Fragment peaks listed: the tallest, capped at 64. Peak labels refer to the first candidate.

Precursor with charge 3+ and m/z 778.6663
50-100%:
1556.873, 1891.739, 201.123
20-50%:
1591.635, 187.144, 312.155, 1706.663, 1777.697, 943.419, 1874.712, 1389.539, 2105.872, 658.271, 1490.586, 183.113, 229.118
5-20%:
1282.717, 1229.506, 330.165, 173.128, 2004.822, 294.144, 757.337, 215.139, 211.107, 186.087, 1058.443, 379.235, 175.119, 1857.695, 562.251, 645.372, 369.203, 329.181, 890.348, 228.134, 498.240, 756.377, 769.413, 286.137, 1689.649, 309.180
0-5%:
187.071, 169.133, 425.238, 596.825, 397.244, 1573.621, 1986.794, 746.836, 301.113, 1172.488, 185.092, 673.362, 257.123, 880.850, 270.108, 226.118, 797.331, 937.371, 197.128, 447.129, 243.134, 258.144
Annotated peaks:
175.119	y1
186.087	int(NA)
187.071	int(AD)
187.144	int(TI-CO)
197.128	int(TI-H2O)
201.123	a2
211.107	b2-H2O
215.139	int(TI)
228.134	int(IN)
229.118	b2
301.113	int(NAD)
312.155	b3-H2O
329.181	int(TIN)
330.165	b3
369.203	y2
425.238	b4-H2O
447.129	int(C[Carbamidomethyl]GND)
498.240	y3
658.271	y4
757.337	y5
937.371	y15-H2O++
943.419	y6
1058.443	y7
1172.488	y8
1229.506	y9
1389.539	y10
1490.586	y11
1573.621	y12-H2O
1591.635	y12
1689.649	y13-NH3
1706.663	y13
1777.697	y14
1874.712	y15-NH3
1891.739	y15
2004.822	y16
2105.872	y17
Proposed peptide: EVTINADTTC[Carbamidomethyl]GNDWVC[Carbamidomethyl]EH[Carbamidomethyl]R, probable
PTMs: carbamidomethylation on C10, carbamidomethylation on C16 and carbamidomethylation on H18
Formula: C94H144N30O36S2
Theoretical neutral mass: 2332.9801 Da
Intensity explained: 70%
Backbone bonds with an ion: 17 of 18
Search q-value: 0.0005
Stretches of unproven order: E1-V2

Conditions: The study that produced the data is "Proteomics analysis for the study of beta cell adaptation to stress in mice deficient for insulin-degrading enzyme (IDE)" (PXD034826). The biological material was derived from Mus musculus. Sample details: strain: NOD; material: pancreatic islets. The digesting enzyme was trypsin. Instrument for these spectra: timsTOF. The peak lists were processed by MaxQuant, which moves fragments of known charge to their 1+ m/z.